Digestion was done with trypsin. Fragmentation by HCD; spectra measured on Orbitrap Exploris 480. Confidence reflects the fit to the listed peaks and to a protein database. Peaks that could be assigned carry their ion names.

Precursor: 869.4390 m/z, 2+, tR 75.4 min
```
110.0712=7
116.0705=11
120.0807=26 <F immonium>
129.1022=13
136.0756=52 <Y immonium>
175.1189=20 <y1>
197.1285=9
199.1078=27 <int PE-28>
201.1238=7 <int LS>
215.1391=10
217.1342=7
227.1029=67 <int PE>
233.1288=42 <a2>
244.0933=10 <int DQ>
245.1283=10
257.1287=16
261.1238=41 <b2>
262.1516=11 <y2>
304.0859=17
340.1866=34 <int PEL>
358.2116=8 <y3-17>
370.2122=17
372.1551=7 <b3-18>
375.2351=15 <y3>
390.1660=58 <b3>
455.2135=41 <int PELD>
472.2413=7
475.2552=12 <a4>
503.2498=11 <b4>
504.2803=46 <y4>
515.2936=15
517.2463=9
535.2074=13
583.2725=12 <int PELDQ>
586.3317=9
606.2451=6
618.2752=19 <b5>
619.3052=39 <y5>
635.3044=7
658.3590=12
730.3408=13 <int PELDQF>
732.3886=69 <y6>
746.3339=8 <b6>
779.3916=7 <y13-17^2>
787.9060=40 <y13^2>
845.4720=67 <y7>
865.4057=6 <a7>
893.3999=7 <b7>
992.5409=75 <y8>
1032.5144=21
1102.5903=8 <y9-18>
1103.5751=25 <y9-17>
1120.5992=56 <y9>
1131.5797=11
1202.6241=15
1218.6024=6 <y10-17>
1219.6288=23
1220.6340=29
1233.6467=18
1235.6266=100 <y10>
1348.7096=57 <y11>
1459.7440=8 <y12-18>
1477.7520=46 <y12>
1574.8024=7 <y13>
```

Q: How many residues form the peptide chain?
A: The peptide has 14 residues.

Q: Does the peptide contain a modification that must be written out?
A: No, there is none to report.

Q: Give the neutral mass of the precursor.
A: Evaluating 2 × (m/z − 1.00728) gives 1736.863 Da.

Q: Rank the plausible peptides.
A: YPELDQFIIDELSR
Posterior probability: 99%

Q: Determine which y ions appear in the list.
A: y1, y2, y3, y4, y5, y6, y7, y8, y9, y10, y11, y12 and y13.

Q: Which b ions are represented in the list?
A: b2, b3, b4, b5, b6 and b7.

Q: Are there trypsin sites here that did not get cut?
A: No, none.

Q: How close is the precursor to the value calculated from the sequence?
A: By calculation the m/z is 869.4383, which means an error of +0.8 ppm.